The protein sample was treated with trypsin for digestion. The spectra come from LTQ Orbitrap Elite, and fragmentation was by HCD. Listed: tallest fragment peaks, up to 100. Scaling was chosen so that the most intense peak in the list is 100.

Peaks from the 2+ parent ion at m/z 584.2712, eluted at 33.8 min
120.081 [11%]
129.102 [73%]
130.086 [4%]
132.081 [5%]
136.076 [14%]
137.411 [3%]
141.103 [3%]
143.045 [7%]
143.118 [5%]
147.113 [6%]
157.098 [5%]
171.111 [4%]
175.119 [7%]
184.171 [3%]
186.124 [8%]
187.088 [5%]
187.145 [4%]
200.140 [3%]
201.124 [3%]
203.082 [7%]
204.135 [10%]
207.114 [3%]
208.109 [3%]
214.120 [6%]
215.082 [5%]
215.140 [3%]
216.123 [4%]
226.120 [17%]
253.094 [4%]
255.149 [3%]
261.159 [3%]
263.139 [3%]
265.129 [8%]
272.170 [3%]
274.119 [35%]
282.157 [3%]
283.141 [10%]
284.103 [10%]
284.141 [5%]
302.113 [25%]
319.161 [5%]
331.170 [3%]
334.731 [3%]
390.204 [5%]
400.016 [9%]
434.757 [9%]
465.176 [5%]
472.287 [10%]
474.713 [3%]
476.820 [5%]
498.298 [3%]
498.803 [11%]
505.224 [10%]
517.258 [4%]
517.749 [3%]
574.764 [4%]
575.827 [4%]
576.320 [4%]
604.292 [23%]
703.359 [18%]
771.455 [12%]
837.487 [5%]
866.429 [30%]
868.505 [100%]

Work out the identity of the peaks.
147.113 y1+ | 204.135 y2+ | 319.161 y3+ | 390.204 y4+ | 505.224 y5+ | 604.292 y6+ | 703.359 y7+ | 866.429 y8+ | 302.113 b2+ | 465.176 b3+ | 129.102 y1-H2O+ | 130.086 y1-NH3+ | 186.124 y2-H2O+ | 517.749 y9-H2O++ | 284.103 b2-H2O+ | 274.119 a2+ | 136.076 immonium Y

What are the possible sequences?
DWYVVDADGK [very high, 99%]

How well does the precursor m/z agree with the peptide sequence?
The computed m/z is 584.2695; the error is therefore +2.9 ppm.

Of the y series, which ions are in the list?
y1, y2, y3, y4, y5, y6, y7 and y8.